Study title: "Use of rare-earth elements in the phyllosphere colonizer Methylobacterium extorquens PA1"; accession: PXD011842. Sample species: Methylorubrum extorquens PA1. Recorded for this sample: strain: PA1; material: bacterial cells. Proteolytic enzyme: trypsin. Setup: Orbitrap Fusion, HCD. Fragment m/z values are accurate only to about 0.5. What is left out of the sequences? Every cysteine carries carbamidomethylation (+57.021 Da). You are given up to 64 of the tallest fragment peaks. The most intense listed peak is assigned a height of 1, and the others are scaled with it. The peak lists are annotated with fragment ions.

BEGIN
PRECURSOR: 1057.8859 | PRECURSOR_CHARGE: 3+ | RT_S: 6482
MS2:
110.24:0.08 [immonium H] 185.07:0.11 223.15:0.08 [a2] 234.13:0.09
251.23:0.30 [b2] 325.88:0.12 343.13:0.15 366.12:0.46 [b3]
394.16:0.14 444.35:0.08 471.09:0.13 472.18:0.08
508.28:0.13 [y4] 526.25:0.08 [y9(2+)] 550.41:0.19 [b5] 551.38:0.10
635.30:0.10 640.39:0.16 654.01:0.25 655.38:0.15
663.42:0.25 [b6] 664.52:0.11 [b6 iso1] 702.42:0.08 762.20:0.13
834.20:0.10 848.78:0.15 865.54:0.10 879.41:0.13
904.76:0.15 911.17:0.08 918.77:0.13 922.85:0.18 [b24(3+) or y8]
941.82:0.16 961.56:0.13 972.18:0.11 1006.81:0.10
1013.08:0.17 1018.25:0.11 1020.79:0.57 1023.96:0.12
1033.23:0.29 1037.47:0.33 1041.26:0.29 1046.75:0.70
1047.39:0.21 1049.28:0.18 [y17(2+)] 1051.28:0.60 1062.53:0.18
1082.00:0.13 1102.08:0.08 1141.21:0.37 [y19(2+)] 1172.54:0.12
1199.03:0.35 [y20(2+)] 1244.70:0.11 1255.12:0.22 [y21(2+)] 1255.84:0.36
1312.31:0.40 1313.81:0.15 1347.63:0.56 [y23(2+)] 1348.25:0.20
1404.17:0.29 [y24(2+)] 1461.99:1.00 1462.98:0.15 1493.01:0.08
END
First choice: LHDLAILDALVWTCDLDREAIETTLFK
Confidence: highly likely
Modified residues: only the fixed ones
Formula: C143H227N35O44S
Intensity explained: 29%
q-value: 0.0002